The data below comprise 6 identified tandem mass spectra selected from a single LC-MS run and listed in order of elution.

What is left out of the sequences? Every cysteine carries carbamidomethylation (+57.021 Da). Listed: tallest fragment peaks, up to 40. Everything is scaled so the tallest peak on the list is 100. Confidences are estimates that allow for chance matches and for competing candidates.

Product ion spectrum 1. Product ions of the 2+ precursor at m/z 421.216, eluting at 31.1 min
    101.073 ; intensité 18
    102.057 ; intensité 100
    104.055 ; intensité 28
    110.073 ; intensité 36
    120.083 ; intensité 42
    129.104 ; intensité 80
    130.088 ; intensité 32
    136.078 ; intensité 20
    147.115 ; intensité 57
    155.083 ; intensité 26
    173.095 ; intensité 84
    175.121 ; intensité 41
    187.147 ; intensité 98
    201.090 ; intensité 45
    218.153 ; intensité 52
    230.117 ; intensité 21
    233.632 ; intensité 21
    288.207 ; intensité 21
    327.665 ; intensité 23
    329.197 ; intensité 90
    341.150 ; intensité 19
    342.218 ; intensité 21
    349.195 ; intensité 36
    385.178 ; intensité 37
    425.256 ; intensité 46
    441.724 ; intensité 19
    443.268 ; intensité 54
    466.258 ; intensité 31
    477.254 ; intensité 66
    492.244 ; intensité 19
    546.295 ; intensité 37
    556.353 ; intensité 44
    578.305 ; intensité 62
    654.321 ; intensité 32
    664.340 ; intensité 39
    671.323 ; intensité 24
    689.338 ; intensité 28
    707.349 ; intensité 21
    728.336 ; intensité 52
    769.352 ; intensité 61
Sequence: IGTM(+15.99)FEK
Confidence: high, 90%
Modified residues: oxidation on M4; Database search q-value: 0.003; Order not shown by the fragments: G2-E6
Peak annotations: 147.115 -> y1; 728.336 -> y6; 130.088 -> y1-NH3; 104.055 -> immonium M; 120.083 -> immonium F

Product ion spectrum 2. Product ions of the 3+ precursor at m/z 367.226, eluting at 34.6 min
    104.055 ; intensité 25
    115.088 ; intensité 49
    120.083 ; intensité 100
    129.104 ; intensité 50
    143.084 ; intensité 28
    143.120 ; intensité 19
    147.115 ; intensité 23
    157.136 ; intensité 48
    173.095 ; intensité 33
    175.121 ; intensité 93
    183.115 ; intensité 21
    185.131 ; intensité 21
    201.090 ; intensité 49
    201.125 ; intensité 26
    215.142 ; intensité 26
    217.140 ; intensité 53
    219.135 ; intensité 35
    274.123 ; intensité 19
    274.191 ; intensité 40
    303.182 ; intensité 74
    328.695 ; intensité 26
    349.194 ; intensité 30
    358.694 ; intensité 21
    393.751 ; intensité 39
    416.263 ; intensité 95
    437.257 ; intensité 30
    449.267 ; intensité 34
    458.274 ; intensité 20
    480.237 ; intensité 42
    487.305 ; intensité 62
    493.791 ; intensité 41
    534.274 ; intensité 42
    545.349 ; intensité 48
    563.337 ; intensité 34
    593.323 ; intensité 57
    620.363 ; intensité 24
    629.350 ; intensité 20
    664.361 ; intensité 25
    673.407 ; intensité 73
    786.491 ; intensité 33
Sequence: IAEIQELKR
Confidence: very high, 99%
Modified residues: none; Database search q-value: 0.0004; Order not shown by the fragments: E6-K8
Peak annotations: 175.121 -> y1; 545.349 -> y4; 673.407 -> y5; 786.491 -> y6; 393.751 -> y6 2+; 458.274 -> y7 2+; 493.791 -> y8 2+; 185.131 -> b2; 328.695 -> y5-NH3 2+; 449.267 -> y7-H2O 2+; 157.136 -> a2

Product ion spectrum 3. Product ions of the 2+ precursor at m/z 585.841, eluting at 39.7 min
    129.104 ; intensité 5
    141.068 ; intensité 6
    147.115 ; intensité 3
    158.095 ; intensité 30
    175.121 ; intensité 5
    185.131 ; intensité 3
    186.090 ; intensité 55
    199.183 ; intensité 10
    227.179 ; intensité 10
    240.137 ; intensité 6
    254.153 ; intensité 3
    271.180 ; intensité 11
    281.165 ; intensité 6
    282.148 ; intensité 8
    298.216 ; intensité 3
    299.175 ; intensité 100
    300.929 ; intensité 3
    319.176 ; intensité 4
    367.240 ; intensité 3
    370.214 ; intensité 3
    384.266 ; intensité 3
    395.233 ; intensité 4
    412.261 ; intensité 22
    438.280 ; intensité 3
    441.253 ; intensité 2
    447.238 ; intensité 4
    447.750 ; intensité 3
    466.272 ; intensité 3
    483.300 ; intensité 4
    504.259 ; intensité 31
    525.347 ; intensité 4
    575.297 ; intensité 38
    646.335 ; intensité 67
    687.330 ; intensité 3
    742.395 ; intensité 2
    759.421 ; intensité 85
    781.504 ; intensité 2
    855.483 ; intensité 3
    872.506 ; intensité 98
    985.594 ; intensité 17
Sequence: NAIILAAGQGSR
Confidence: very high, 99%
Modified residues: none; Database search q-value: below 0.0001; Order not shown by the fragments: N1-A2, G10-S11
Peak annotations: 175.121 -> y1; 319.176 -> y3; 447.238 -> y4; 504.259 -> y5; 575.297 -> y6; 646.335 -> y7; 759.421 -> y8; 872.506 -> y9; 985.594 -> y10; 186.090 -> b2; 299.175 -> b3; 412.261 -> b4; 525.347 -> b5; 742.395 -> y8-NH3; 855.483 -> y9-NH3; 281.165 -> b3-H2O; 282.148 -> b3-NH3; 395.233 -> b4-NH3; 158.095 -> a2; 271.180 -> a3; 384.266 -> a4; 185.131 -> internal AI; 199.183 -> internal II-CO; 227.179 -> internal II; 298.216 -> internal AII

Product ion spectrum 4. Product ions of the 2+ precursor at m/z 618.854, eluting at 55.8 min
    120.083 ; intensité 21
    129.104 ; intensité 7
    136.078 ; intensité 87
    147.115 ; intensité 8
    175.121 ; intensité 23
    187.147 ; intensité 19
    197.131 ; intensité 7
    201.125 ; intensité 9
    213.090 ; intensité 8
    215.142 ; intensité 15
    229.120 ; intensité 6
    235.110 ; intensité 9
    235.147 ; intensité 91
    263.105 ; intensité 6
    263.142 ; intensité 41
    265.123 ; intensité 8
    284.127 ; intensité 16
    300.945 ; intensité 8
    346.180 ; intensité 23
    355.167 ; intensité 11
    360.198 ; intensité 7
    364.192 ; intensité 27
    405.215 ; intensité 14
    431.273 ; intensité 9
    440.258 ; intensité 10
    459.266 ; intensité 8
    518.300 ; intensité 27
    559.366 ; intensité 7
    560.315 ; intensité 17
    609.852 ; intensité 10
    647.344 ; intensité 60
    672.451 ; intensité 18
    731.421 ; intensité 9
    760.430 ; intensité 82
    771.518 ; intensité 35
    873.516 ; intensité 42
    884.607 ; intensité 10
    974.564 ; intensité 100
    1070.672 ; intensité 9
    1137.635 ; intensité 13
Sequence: VYTLLELTER
Confidence: very high, 99%
Modified residues: none; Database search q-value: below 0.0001; Order not shown by the fragments: T8-E9
Peak annotations: 175.121 -> y1; 405.215 -> y3; 518.300 -> y4; 647.344 -> y5; 760.430 -> y6; 873.516 -> y7; 974.564 -> y8; 1137.635 -> y9; 263.142 -> b2; 364.192 -> b3; 560.315 -> y9-H2O 2+; 346.180 -> b3-H2O; 459.266 -> b4-H2O; 235.147 -> a2; 609.852 -> p-H2O 2+; 187.147 -> internal TL-CO; 197.131 -> internal TL-H2O; 215.142 -> internal TL; 265.123 -> internal YT; 136.078 -> immonium Y

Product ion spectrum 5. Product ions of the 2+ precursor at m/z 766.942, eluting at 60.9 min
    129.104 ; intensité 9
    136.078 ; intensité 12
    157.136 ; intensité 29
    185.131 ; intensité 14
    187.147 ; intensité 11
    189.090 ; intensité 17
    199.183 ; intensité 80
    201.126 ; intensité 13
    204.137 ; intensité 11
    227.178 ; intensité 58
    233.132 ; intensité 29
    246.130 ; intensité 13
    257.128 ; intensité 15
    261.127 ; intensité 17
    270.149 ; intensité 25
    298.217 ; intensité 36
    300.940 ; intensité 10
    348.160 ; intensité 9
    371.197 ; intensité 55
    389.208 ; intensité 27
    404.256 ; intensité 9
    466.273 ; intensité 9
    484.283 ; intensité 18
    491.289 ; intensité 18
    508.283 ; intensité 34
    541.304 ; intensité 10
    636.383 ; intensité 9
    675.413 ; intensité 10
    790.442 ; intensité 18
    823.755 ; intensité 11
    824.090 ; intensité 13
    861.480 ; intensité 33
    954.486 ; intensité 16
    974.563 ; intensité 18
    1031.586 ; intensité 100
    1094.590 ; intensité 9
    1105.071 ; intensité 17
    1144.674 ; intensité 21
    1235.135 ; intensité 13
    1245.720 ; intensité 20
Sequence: STVTIGLADALSSLGK
Confidence: very high, 99%
Modified residues: none; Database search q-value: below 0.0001; Order not shown by the fragments: S1-T2, A10-L11, S13-L14, G15-K16
Peak annotations: 204.137 -> y2; 404.256 -> y4; 491.289 -> y5; 675.413 -> y7; 790.442 -> y8; 861.480 -> y9; 974.563 -> y10; 1031.586 -> y11; 1144.674 -> y12; 1245.720 -> y13; 189.090 -> b2; 389.208 -> b4; 129.104 -> y1-H2O; 270.149 -> b3-H2O; 371.197 -> b4-H2O; 484.283 -> b5-H2O; 541.304 -> b6-H2O; 157.136 -> internal LA-CO; 185.131 -> internal LA; 201.126 -> internal TV
Probable second peptide in the scan: LIAIGGAPYSTLAEYLEHASIEEKPYTK (4+), giving 227.178 -> b2; 298.217 -> b3; 508.283 -> y4; 636.383 -> y5; 1094.590 -> y9

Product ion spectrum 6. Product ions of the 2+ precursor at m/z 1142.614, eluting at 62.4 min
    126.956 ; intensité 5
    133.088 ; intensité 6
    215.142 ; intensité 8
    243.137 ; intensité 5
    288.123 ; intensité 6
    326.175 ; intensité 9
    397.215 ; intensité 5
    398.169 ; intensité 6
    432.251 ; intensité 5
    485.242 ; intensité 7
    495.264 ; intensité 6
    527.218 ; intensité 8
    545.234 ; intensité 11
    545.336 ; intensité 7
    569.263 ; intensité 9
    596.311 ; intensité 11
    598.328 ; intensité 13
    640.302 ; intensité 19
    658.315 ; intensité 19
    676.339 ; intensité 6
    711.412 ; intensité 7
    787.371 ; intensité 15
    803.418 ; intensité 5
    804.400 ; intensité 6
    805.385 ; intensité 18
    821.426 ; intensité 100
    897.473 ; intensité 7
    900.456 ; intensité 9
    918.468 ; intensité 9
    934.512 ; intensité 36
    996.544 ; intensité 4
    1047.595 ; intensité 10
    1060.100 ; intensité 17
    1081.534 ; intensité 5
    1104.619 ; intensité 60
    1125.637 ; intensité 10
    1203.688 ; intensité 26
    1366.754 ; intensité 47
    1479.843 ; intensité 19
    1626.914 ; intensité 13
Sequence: EITADGAFIYVGILPQTNSFK
Confidence: very high, 99%
Modified residues: none; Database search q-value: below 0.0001; Order not shown by the fragments: E1-I2, T3-A7, P15-Q16, N18-K21
Peak annotations: 495.264 -> y4; 596.311 -> y5; 821.426 -> y7; 934.512 -> y8; 1047.595 -> y9; 1104.619 -> y10; 1203.688 -> y11; 1366.754 -> y12; 1479.843 -> y13; 1626.914 -> y14; 243.137 -> b2; 658.315 -> b7; 805.385 -> b8; 918.468 -> b9; 1081.534 -> b10; 803.418 -> y7-H2O; 804.400 -> y7-NH3; 326.175 -> b3-H2O; 397.215 -> b4-H2O; 569.263 -> b6-H2O; 640.302 -> b7-H2O; 787.371 -> b8-H2O; 900.456 -> b9-H2O; 215.142 -> a2; 288.123 -> internal TAD

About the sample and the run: Experimental condition: material: bacterial cells; medium: meat simulation medium; time: exponential growth phase. For digestion, trypsin was used. Acquisition: HCD on Q Exactive HF-X.